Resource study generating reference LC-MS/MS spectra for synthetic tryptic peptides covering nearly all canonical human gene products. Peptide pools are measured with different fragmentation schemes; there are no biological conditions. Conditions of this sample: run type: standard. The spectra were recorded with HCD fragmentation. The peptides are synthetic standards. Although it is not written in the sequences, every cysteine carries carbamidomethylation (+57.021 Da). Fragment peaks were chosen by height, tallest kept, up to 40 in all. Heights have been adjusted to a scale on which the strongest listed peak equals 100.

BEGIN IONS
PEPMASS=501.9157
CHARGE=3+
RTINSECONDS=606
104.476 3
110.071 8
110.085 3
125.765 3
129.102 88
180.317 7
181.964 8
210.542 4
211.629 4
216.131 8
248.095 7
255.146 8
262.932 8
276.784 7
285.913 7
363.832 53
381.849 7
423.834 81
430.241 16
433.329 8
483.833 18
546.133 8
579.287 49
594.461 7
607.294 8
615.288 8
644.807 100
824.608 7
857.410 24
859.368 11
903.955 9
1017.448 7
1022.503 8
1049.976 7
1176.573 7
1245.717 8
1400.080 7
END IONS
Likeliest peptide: SKMGSRPTNDASPR
Estimated confidence: good, 90%
Order not shown by the fragments: S1-K2, G4-R6, P7-D10, A11-R14
What each peak is:
y2-NH3	255.146
y4	430.241
y11++	579.287
y12++	644.807
y8	857.410